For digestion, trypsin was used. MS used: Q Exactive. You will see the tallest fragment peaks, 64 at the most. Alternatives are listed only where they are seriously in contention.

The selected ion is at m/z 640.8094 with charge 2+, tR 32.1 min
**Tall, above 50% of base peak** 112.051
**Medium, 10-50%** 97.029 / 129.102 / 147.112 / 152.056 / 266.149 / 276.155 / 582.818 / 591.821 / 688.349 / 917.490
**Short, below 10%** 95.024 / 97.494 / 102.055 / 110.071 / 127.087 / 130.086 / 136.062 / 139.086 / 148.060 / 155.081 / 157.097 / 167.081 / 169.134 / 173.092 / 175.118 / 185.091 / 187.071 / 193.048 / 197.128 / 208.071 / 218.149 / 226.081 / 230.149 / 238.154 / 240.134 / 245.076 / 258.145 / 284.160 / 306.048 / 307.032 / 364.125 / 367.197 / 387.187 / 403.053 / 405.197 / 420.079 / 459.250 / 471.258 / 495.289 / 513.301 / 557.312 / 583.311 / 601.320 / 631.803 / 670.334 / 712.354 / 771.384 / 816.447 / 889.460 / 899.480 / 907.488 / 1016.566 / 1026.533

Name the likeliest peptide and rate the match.
S[Phospho]PVTKSPVEEK
Chance of being right: 99%
Next best: none

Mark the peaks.
147.112 [y1]; 276.155 [y2]; 405.197 [y3]; 601.320 [y5]; 688.349 [y6]; 816.447 [y7]; 917.490 [y8]; 459.250 [y8++]; 1016.566 [y9]; 557.312 [y10++]; 364.125 [b3]; 129.102 [y1-H2O]; 130.086 [y1-NH3]; 258.145 [y2-H2O]; 387.187 [y3-H2O]; 583.311 [y5-H2O]; 670.334 [y6-H2O]; 899.480 [y8-H2O]; 167.081 [b2-H3PO4]; 266.149 [b3-H3PO4]; 367.197 [b4-H3PO4]; 495.289 [b5-H3PO4]; 907.488 [b9-H3PO4]; 591.821 [parent-H3PO4++]; 631.803 [parent-H2O++]; 157.097 [int. SP-CO]; 169.134 [int. PV-CO]; 185.091 [int. SP]; 197.128 [int. PV]; 230.149 [int. TK]; 284.160 [int. SPV]; 513.301 [int. PVTKS]; 102.055 [imm. E]

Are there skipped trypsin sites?
1 found, after K5.

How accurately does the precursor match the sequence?
A theoretical m/z of 640.8103 puts the error at -1.4 ppm.